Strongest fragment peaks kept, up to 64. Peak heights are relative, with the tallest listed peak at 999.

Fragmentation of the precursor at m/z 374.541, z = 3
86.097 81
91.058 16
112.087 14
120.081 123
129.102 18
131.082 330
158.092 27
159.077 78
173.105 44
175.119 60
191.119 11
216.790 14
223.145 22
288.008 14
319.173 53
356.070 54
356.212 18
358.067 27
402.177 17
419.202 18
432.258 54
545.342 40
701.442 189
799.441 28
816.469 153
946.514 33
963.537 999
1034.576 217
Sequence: SAFDRILGSR
P(correct): 99%
Other candidates: none
Modified residues: none | Elemental formula: C48H80N16O15 | From protein: ATP-dependent 6-phosphofructokinase, muscle type (PFKM, P08237) | Taxon: Homo sapiens | Neutral mass: 1120.601 Da
Assignments: 86.097 (L/I immonium), 112.087 (R-17 immonium), 120.081 (F immonium), 131.082 (a2), 158.092 (y1-17), 159.077 (b2), 175.119 (y1), 319.173 (y3), 419.202 (int FDR), 432.258 (y4), 545.342 (y5), 701.442 (y6), 799.441 (y7-17), 816.469 (y7), 946.514 (y8-17), 963.537 (y8), 1034.576 (y9)

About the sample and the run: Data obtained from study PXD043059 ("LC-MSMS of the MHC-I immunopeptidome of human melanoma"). Sample: Homo sapiens. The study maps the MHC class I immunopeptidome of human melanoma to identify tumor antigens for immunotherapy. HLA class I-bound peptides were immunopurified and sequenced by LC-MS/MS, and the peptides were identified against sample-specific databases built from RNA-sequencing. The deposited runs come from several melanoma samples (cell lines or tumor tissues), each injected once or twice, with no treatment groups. Experimental condition: extract: MHC class I immunoprecipitated peptides. Measurement was carried out with no protease digestion. MS used: orbitrap.